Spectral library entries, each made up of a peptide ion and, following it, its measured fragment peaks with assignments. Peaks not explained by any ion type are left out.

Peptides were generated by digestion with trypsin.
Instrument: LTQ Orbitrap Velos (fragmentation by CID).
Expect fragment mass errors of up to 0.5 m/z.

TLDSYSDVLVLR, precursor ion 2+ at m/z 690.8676
(215.2, 93) b2
(288.2, 121) y2
(330.3, 101) b3
(387.3, 175) y3
(500.4, 257) y4
(562.3, 105) b5-H2O
(580.4, 150) b5
(599.4, 147) y5
(631.4, 77) y11-H2O^2
(649.4, 75) b6-H2O
(714.5, 291) y6
(801.5, 1000) y7
(802.5, 223) y7+i
(964.6, 291) y8
(965.6, 69) y8+i
(976.5, 103) b9-H2O
(994.5, 108) b9
(1051.6, 284) y9
(1052.7, 102) y9+i
(1075.5, 78) b10-H2O
(1093.6, 87) b10
(1148.6, 118) y10-H2O
(1166.6, 775) y10
(1167.6, 198) y10+i
(1206.6, 56) b11
Estimated confidence: 0.99

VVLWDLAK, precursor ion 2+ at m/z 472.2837
(171.1, 154) a2
(199.1, 179) b2
(312.2, 32) b3
(373.3, 103) y6^2
(428.4, 21) y4-H2O
(446.4, 44) y4
(613.5, 29) b5
(614.5, 13) b5+i
(632.4, 208) y5
(633.4, 38) y5+i
(745.4, 1000) y6
(746.4, 173) y6+i
(844.6, 24) y7
Estimated confidence: 0.99